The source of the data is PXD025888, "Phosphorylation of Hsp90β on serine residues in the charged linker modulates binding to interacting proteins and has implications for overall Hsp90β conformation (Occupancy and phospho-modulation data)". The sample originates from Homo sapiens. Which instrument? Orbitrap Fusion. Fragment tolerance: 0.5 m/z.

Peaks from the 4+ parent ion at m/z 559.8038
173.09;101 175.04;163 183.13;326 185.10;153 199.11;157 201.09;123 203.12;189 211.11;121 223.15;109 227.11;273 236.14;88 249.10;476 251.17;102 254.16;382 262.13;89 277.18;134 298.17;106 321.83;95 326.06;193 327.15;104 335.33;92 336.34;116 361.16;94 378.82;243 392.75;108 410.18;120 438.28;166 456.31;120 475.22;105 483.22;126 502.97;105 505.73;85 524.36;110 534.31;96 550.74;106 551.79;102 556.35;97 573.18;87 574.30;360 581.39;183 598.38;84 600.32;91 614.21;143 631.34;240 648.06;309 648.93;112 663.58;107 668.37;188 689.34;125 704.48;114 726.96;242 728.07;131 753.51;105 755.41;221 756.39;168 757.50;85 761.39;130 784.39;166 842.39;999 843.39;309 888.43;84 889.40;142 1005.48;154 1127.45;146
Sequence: R(+10.01)SPSK(+8.01)PLPEVTDEYK(+8.01)NDVK(+8.01) (very high, 99%)
Modified residues: a heavy SILAC label on R1, a heavy SILAC label on K5, a heavy SILAC label on K15 and a heavy SILAC label on K19; Molecular formula: C72[13C]24H156N16[15N]10O33; Theoretical neutral mass: 2235.1837 Da; Precursor error: +1.1 ppm; Protein: Lupus La protein (SSB, P05455); Protein positions: 91-109; Neutral mass: 2235.186 Da
Matched peaks:
y3 2+ 185.10
b2-H2O or y2-H2O 236.14
y2 or b2 254.16
b6 2+ 336.34
b7 2+ 392.75
b4 438.28
y7 2+ 456.31
y4 483.22
b9 2+ 505.73
b5 574.30
b12 2+ 663.58
y12 2+ 726.96
b7 784.39
y9 1127.45